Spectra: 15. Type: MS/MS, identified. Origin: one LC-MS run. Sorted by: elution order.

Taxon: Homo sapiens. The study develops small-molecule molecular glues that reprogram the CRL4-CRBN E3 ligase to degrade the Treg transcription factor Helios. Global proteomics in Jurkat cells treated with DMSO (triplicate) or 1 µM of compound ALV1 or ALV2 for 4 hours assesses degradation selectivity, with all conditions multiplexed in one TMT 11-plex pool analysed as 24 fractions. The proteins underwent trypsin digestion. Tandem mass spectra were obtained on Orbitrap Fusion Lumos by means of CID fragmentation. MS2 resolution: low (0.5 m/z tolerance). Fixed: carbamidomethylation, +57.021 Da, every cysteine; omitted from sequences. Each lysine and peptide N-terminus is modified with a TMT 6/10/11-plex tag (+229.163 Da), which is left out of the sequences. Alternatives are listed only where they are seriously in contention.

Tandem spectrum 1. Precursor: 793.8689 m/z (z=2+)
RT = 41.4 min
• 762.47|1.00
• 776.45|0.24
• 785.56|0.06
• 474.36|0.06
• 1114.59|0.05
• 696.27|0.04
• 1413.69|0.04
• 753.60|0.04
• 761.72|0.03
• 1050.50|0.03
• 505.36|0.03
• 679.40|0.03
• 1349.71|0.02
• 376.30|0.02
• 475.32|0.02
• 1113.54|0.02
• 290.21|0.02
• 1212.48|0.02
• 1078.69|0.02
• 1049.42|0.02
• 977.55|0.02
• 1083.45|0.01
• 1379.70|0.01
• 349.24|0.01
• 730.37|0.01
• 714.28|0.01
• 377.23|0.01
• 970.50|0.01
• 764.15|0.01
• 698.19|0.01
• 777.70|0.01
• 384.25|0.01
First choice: FM(+15.99)GNSSEDALDR [strong]
Stretches of unproven order: F1-D8, A9-L10, D11-R12
Fragment assignments: 290.21 [y2]; 474.36 [y4]; 475.32 [y4 M+1]; 1113.54 [b8]

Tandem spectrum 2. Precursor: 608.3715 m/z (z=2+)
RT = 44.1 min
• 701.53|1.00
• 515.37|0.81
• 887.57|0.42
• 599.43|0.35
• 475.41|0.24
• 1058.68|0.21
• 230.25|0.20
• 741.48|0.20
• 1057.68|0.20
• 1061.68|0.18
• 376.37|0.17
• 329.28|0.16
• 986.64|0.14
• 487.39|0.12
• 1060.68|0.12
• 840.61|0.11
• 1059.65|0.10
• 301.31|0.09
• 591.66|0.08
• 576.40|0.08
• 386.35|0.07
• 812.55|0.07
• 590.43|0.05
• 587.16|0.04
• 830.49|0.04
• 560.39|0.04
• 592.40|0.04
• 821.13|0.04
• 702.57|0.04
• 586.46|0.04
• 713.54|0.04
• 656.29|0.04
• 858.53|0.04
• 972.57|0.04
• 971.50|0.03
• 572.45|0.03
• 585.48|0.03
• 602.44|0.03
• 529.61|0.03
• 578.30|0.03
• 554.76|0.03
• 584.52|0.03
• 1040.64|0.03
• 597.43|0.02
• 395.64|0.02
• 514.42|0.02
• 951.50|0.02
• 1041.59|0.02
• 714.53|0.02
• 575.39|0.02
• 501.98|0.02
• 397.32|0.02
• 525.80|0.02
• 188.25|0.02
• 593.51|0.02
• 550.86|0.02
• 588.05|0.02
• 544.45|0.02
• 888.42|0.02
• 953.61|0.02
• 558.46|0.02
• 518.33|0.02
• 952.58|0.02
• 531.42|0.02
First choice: VGEPEVK [strong]
Stretches of unproven order: P4-E5
Fragment assignments: 301.31 [a1]; 329.28 [b1]; 376.37 [y1]; 386.35 [b2]; 475.41 [y2]; 487.39 [a3]; 515.37 [b3]; 584.52 [a4]; 586.46 [y3-H2O]; 599.43 [precursor-H2O^2]; 701.53 [y4]; 702.57 [y4 M+1]; 713.54 [a5]; 741.48 [b5]; 830.49 [y5]; 840.61 [b6]; 887.57 [y6]; 888.42 [y6 M+1]

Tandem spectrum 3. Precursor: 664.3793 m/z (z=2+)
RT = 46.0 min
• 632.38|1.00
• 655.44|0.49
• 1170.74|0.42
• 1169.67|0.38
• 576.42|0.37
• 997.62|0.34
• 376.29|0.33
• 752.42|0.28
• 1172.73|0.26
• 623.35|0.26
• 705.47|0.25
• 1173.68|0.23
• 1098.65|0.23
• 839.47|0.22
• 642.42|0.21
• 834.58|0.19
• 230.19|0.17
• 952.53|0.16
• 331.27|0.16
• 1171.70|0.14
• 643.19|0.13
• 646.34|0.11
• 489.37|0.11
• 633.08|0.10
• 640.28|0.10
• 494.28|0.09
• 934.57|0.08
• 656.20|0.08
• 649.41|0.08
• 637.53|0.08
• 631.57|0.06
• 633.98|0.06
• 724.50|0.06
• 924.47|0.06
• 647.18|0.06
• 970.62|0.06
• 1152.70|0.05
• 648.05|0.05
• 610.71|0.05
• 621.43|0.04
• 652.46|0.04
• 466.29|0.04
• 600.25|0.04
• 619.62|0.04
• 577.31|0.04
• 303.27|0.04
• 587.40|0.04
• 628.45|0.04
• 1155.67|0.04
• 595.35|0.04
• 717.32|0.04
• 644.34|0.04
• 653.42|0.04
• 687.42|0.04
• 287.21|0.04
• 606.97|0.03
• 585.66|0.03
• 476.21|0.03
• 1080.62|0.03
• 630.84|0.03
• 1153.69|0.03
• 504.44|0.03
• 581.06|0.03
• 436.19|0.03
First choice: TYEESIK [very strong]
Stretches of unproven order: none
Fragment assignments: 303.27 [a1]; 331.27 [b1]; 376.29 [y1]; 466.29 [a2]; 489.37 [y2]; 494.28 [b2]; 576.42 [y3]; 577.31 [y3 M+1]; 595.35 [a3]; 623.35 [b3]; 655.44 [precursor-H2O^2]; 687.42 [y4-H2O]; 705.47 [y4]; 724.50 [a4]; 752.42 [b4]; 834.58 [y5]; 839.47 [b5]; 934.57 [b6-H2O]; 952.53 [b6]; 997.62 [y6]

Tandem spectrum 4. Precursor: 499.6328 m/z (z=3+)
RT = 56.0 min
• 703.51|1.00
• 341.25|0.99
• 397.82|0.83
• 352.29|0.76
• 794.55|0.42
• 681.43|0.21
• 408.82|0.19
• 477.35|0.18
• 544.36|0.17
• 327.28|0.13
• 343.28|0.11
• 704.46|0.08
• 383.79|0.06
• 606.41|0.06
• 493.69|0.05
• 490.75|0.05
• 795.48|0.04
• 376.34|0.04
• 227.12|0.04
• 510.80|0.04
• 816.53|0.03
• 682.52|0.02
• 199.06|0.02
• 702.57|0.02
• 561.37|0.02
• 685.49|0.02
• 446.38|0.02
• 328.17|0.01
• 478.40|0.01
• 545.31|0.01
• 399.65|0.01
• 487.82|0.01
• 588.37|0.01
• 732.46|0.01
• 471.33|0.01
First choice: SNLHLPETK [very strong]
Stretches of unproven order: S1-L3
Fragment assignments: 341.25 [b4^2]; 343.28 [y4-H2O^2]; 352.29 [y4^2]; 376.34 [y1]; 397.82 [b5^2]; 408.82 [y5^2]; 477.35 [y2]; 478.40 [y2 M+1]; 493.69 [precursor-H2O^3]; 510.80 [b7^2]; 544.36 [b3]; 545.31 [b3 M+1]; 606.41 [y3]; 681.43 [b4]; 682.52 [b4 M+1]; 703.51 [y4]; 704.46 [y4 M+1]; 794.55 [b5]; 795.48 [b5 M+1]; 816.53 [y5]

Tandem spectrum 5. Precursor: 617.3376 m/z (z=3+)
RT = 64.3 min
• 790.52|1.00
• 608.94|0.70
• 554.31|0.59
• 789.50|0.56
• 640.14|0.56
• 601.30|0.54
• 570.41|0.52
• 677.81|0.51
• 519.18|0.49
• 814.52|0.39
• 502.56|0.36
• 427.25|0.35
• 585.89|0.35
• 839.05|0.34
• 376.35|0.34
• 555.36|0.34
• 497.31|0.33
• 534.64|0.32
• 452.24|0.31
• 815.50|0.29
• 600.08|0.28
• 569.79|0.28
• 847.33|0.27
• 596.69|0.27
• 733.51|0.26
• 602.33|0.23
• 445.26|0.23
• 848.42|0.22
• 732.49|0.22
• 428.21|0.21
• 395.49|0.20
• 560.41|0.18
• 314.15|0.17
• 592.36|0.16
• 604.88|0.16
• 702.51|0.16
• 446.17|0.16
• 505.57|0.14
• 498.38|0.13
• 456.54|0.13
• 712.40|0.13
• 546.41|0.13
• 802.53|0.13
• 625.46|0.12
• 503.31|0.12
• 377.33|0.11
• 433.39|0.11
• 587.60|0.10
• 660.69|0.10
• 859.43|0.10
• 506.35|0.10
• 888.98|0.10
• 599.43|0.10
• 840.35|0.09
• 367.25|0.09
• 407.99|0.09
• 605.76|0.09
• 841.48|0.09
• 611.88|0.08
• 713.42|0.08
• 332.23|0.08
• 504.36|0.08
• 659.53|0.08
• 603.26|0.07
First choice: AAAEELPVGASAGPQPR [strong]
Stretches of unproven order: A1-E4, E5-L6, P7-V8, P14-R17
Fragment assignments: 497.31 [y4]; 498.38 [y4 M+1]; 519.18 [y11^2]; 534.64 [b9^2]; 554.31 [y5]; 569.79 [b10^2]; 625.46 [y6]; 640.14 [y13^2]; 677.81 [b13^2]; 712.40 [y7]; 814.52 [b6]; 840.35 [y9]

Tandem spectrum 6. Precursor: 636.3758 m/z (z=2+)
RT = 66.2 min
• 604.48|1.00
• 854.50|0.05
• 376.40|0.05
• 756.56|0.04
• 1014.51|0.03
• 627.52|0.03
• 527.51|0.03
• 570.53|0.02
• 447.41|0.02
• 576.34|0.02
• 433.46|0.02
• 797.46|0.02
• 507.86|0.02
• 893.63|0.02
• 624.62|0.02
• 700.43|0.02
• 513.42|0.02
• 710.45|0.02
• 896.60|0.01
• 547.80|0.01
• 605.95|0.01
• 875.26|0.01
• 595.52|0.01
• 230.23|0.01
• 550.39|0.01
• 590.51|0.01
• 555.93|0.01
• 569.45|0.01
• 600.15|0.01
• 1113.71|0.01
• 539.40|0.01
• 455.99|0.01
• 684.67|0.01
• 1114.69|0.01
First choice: SYGM(+15.99)LVK [strong]
Stretches of unproven order: S1-V6
Fragment assignments: 376.40 [y1]; 570.53 [y3-H2O]; 627.52 [precursor-H2O^2]

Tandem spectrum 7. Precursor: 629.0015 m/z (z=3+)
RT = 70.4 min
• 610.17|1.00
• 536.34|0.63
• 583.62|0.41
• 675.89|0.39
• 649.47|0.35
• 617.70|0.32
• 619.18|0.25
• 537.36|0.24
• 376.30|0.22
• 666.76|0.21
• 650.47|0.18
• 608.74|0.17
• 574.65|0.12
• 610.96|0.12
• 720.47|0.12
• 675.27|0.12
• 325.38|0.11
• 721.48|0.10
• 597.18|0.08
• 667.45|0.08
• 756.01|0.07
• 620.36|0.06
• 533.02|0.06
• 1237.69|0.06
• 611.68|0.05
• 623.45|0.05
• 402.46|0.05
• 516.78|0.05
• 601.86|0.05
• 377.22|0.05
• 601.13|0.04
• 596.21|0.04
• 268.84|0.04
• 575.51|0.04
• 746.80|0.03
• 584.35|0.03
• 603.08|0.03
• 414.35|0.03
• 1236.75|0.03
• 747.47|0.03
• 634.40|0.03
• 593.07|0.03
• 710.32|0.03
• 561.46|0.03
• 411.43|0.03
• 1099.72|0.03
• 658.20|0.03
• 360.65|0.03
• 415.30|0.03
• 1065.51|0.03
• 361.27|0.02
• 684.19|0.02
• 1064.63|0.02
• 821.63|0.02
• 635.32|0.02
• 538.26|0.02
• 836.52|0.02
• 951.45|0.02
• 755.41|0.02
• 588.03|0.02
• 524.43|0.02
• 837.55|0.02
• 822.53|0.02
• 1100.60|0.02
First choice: YLQSDNNTALCK [very strong]
Stretches of unproven order: Y1-Q3, S4-D5
Fragment assignments: 268.84 [y2^2]; 325.38 [y3^2]; 376.30 [y1]; 377.22 [y1 M+1]; 411.43 [y5^2]; 536.34 [y2]; 537.36 [y2 M+1]; 583.62 [b8^2]; 610.17 [b9-H2O^2]; 619.18 [b9^2]; 634.40 [b3]; 649.47 [y3]; 650.47 [y3 M+1]; 675.27 [b10^2]; 720.47 [y4]; 755.41 [b11^2]; 821.63 [y5]; 836.52 [b5]; 1064.63 [b7]; 1236.75 [b9]

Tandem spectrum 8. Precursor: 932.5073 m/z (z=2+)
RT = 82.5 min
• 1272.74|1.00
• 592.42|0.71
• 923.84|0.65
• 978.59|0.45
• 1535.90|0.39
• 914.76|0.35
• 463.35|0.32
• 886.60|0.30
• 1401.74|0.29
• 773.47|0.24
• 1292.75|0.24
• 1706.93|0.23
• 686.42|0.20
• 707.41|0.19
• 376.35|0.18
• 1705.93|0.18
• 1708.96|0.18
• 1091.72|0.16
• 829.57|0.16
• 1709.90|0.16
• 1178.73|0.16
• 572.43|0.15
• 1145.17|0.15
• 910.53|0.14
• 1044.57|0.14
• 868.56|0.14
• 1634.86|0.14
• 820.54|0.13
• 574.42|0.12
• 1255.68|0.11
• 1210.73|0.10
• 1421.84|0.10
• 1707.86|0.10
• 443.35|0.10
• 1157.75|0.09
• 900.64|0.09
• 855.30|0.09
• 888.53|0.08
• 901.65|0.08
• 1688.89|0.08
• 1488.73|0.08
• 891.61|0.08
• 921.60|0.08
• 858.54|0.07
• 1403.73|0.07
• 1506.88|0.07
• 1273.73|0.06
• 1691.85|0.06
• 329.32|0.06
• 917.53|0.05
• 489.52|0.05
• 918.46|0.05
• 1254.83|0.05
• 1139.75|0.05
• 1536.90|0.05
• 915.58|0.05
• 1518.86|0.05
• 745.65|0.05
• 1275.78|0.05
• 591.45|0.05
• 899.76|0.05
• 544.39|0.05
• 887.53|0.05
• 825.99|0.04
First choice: VNENSLGTLDESK [very strong]
Stretches of unproven order: none
Fragment assignments: 329.32 [b1]; 376.35 [y1]; 443.35 [b2]; 463.35 [y2]; 544.39 [a3]; 572.43 [b3]; 574.42 [y3-H2O]; 592.42 [y3]; 686.42 [b4]; 707.41 [y4]; 773.47 [b5]; 820.54 [y5]; 858.54 [a6]; 868.56 [b6-H2O]; 886.60 [b6]; 887.53 [b6 M+1]; 921.60 [y6]; 923.84 [precursor-H2O^2]; 978.59 [y7]; 1044.57 [b8]; 1091.72 [y8]; 1139.75 [b9-H2O]; 1157.75 [b9]; 1178.73 [y9]; 1254.83 [b10-H2O]; 1255.68 [b10-NH3]; 1272.74 [b10]; 1273.73 [b10 M+1]; 1275.78 [y10-NH3]; 1292.75 [y10]; 1401.74 [b11]; 1403.73 [y11-H2O]; 1421.84 [y11]; 1488.73 [b12]; 1518.86 [y12-NH3]; 1535.90 [y12]; 1536.90 [y12 M+1]

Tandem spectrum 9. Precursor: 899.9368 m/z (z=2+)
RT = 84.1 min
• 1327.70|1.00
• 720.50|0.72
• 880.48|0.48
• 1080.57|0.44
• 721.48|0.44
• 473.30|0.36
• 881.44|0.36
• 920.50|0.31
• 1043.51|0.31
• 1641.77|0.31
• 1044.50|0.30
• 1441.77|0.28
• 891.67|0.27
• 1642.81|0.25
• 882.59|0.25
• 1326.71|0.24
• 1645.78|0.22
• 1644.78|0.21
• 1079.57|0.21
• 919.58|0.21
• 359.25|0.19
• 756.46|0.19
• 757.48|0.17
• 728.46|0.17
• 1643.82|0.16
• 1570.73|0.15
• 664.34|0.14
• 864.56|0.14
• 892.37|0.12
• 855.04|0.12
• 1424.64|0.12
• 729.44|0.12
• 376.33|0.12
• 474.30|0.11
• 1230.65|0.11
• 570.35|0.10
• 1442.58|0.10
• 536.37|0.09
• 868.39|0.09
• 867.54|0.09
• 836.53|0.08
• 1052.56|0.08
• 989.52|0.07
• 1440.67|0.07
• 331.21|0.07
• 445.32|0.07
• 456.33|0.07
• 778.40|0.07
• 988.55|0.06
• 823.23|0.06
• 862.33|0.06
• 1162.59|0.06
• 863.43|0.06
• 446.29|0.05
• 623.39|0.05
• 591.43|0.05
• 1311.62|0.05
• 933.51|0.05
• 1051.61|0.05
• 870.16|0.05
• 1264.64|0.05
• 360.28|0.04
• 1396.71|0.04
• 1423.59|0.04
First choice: ENPWYCPSCK [very strong]
Stretches of unproven order: none
Fragment assignments: 331.21 [a1]; 359.25 [b1]; 360.28 [b1 M+1]; 376.33 [y1]; 445.32 [a2]; 456.33 [b2-NH3]; 473.30 [b2]; 474.30 [b2 M+1]; 536.37 [y2]; 570.35 [b3]; 623.39 [y3]; 720.50 [y4]; 721.48 [y4 M+1]; 728.46 [a4]; 756.46 [b4]; 880.48 [y5]; 919.58 [b5]; 1043.51 [y6]; 1051.61 [a6]; 1079.57 [b6]; 1326.71 [y8]; 1423.59 [b9]; 1440.67 [y9]

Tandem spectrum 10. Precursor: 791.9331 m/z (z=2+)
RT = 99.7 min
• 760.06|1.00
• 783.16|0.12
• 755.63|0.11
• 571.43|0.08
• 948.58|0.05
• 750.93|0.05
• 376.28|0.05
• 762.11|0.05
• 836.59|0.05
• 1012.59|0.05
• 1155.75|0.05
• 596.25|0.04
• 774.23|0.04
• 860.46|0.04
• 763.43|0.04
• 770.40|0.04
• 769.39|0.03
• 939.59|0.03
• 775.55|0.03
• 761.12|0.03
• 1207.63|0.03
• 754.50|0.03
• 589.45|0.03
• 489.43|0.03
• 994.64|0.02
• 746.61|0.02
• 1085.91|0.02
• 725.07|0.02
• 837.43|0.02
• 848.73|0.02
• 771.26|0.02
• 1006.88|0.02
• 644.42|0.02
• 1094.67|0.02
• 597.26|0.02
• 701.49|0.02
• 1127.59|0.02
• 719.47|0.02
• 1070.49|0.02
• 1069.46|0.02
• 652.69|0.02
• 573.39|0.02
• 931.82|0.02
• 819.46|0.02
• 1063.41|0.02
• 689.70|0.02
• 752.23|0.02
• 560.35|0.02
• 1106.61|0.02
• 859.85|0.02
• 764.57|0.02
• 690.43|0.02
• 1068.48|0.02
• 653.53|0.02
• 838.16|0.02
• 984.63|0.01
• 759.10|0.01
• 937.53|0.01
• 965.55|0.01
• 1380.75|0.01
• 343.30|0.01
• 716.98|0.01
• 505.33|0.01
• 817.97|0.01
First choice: LLDCSM(+15.99)EIK [strong]
Stretches of unproven order: L1-D3, C4-M6
Fragment assignments: 376.28 [y1]; 489.43 [y2]; 571.43 [b3]; 783.16 [precursor-H2O^2]; 965.55 [b6]; 994.64 [y6-H2O]; 1012.59 [y6]; 1094.67 [b7]; 1207.63 [b8]

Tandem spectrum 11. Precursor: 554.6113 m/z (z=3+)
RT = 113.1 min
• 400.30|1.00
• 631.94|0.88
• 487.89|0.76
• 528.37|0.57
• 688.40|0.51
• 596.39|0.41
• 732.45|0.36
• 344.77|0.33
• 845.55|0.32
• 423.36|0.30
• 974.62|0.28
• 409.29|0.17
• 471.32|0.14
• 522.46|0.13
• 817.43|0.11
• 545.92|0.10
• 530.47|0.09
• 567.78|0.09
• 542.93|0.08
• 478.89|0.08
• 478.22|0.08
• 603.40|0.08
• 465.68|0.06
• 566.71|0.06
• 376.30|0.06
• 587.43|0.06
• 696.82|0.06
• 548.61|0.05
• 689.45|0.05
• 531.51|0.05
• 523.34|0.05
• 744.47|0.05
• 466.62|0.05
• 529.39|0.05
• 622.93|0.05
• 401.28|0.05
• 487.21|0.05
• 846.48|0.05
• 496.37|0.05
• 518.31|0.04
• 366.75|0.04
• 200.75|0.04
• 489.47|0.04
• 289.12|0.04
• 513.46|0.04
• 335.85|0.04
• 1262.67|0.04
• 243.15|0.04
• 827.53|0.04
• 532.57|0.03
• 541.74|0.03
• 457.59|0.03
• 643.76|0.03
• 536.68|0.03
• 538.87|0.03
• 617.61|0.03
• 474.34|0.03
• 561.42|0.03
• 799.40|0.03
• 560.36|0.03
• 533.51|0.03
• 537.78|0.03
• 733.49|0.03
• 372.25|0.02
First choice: MLEELECGAPGAR [very strong]
Stretches of unproven order: M1-L2, P10-A12
Fragment assignments: 200.75 [y4^2]; 344.77 [y7^2]; 400.30 [y4]; 401.28 [y4 M+1]; 409.29 [y8^2]; 423.36 [b5^2]; 471.32 [y5]; 474.34 [b2]; 478.89 [b6-H2O^2]; 487.89 [b6^2]; 528.37 [y6]; 529.39 [y6 M+1]; 530.47 [y10^2]; 567.78 [b7^2]; 587.43 [b8-H2O^2]; 596.39 [b8^2]; 603.40 [b3]; 622.93 [b9-H2O^2]; 631.94 [b9^2]; 688.40 [y7]; 689.45 [y7 M+1]; 732.45 [b4]; 733.49 [b4 M+1]; 744.47 [b12^2]; 799.40 [y8-H2O]; 817.43 [y8]; 827.53 [b5-H2O]; 845.55 [b5]; 846.48 [b5 M+1]; 974.62 [b6]; 1262.67 [b9]

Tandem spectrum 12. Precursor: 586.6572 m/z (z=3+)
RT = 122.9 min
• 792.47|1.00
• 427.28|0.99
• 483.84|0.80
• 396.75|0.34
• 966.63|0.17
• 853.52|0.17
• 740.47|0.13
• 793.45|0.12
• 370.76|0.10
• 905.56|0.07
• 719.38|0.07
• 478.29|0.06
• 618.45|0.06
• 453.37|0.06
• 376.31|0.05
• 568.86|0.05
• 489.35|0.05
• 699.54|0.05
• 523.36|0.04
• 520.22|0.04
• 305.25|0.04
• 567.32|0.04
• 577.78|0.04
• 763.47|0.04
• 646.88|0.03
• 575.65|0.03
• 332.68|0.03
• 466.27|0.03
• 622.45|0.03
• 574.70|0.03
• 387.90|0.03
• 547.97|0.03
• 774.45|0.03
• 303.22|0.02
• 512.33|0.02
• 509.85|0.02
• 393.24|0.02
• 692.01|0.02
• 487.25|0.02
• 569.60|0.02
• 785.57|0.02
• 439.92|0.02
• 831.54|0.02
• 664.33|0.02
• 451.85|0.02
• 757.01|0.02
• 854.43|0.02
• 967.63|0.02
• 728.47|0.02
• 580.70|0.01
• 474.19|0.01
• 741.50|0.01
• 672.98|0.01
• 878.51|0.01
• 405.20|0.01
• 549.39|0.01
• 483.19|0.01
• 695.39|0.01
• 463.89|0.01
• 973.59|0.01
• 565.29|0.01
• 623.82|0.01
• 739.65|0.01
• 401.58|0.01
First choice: APGGPMLLPQTYGAR [very strong]
Stretches of unproven order: A1-G4, P5-M6, P9-Q10, G13-R15
Fragment assignments: 303.22 [y3]; 370.76 [b6^2]; 396.75 [y7^2]; 427.28 [b7^2 or a3]; 453.37 [y8^2]; 466.27 [y4]; 483.84 [b8^2]; 509.85 [y9^2]; 512.33 [b4]; 567.32 [y5]; 646.88 [b11^2]; 740.47 [b6]; 741.50 [b6 M+1]; 774.45 [y7-H2O]; 792.47 [y7 or b14^2]; 853.52 [b7]; 854.43 [b7 M+1]; 905.56 [y8]; 966.63 [b8]; 967.63 [b8 M+1]

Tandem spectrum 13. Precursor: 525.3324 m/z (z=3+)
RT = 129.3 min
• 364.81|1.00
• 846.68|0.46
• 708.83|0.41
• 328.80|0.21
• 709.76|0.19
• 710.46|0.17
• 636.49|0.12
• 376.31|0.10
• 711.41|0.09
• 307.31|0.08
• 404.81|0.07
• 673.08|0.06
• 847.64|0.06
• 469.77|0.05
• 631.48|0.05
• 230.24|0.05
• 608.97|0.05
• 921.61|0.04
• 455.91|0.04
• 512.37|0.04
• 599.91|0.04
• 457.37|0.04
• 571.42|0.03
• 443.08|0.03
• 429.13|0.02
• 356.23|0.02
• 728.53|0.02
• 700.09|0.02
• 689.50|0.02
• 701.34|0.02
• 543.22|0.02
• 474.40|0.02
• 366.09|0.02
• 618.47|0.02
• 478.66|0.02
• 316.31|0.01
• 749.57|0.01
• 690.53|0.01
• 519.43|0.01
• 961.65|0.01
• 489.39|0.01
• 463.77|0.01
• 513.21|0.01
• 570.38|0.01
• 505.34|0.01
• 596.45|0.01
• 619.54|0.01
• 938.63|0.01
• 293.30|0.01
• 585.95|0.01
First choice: GGLRDPLIFK [very strong]
Stretches of unproven order: G1-L3, P6-L7, I8-F9
Fragment assignments: 307.31 [b4^2]; 364.81 [b5^2]; 376.31 [y1]; 457.37 [b3]; 469.77 [b7^2]; 599.91 [b9^2]; 636.49 [y3]; 710.46 [b5-H2O]; 711.41 [b5-H2O M+1]; 728.53 [b5]; 846.68 [y5]; 847.64 [y5 M+1]; 921.61 [b7-NH3]

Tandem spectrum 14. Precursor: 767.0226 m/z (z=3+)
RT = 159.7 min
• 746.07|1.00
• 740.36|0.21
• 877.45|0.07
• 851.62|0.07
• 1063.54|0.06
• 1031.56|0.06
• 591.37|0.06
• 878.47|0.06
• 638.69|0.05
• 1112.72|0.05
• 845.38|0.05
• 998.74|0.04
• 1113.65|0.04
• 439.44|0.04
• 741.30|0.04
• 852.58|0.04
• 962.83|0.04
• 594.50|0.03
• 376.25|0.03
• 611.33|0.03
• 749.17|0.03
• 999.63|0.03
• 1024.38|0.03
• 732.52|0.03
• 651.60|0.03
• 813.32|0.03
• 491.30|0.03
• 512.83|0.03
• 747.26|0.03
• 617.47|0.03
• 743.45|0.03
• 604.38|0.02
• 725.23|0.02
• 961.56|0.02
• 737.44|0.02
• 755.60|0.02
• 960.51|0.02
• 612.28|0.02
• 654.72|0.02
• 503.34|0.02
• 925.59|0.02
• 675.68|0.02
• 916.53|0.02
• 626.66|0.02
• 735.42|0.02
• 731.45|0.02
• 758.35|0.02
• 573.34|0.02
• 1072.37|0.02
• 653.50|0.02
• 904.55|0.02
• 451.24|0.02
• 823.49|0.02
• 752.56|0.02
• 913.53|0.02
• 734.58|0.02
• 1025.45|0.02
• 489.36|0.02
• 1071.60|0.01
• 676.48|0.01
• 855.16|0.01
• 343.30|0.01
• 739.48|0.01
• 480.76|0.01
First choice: IFTPYFNYM(+15.99)HECFER [very strong]
Stretches of unproven order: I1-T3, P4-Y5, F6-N7, C12-R15
Fragment assignments: 512.83 [y7^2]; 591.37 [b3]; 611.33 [y4]; 740.36 [y5]; 741.30 [y5 M+1]; 851.62 [b5]; 852.58 [b5 M+1]; 877.45 [y6]; 1024.38 [y7]; 1025.45 [y7 M+1]; 1112.72 [b7]

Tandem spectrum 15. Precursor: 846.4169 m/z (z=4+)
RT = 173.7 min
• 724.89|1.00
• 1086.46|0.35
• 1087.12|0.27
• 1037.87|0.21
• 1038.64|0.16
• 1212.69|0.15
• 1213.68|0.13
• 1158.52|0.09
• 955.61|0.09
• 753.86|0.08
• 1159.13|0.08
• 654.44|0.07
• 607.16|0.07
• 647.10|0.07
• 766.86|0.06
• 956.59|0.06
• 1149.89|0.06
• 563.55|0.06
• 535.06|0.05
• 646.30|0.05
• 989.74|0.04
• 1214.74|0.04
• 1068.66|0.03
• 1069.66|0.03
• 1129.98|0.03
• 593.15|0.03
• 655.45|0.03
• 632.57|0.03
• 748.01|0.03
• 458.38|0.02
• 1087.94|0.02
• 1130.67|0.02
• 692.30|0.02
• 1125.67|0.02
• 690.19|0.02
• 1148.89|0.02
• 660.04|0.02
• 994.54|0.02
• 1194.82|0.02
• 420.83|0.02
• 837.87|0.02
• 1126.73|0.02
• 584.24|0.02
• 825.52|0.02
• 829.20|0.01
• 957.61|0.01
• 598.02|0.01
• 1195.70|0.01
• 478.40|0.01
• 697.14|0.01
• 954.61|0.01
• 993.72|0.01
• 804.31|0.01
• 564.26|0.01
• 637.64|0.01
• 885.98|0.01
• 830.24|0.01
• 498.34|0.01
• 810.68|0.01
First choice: VEPVGEDLGSPPPPADFAPEDYSSFQHIR [strong]
Stretches of unproven order: V1-E2, P3-V4, G5-D7, P12-R29
Fragment assignments: 458.38 [b2]; 654.44 [b4]; 655.45 [b4 M+1]; 955.61 [b7]; 956.59 [b7 M+1]; 1037.87 [y18^2]; 1068.66 [b8]; 1086.46 [y19^2]; 1125.67 [b9]; 1126.73 [b9 M+1]; 1158.52 [y21^2]; 1212.69 [b10]; 1213.68 [b10 M+1]